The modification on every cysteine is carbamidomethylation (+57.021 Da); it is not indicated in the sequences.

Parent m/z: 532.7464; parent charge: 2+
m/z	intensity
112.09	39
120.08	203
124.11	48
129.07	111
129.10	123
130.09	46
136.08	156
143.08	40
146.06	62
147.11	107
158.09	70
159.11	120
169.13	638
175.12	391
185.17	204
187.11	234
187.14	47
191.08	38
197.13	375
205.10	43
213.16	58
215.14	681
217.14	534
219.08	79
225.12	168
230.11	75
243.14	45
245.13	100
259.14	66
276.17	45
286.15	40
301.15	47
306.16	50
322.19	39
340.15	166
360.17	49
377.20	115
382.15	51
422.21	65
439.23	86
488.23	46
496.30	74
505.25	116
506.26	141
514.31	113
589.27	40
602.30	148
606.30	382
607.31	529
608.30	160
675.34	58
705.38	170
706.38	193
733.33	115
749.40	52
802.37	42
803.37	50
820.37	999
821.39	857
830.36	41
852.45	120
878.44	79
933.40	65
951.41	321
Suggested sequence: IMSMYYTR, probability 90%
Mods: none
Molecular formula: C47H73N11O13S2
Calculated monoisotopic mass: 1063.4831 Da
Error: -4.5 ppm
Matched intensity: 31%
Taxon: Bombyx mori
Stretches of unproven order: none
Marked peaks:
- R-17 immonium, 112.09
- Y immonium, 136.08
- y1-17, 158.09
- y1, 175.12
- a2, 217.14
- b2, 245.13
- y2-17, 259.14
- y2, 276.17
- internal SMY, 382.15
- y3-17, 422.21
- y3, 439.23
- y4, 602.30
- y5, 733.33
- y6, 820.37
- y7-18, 933.40
- y7, 951.41

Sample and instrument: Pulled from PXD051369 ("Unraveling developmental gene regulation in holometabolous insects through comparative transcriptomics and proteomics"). The sample comes from Bombyx mori. Experimental condition: material: whole animal; time: pupa, day 3 post-pupation; stage: pupa. The digest was prepared with trypsin. The mass spectrometer used was Orbitrap Exploris 480, with HCD as the fragmentation method.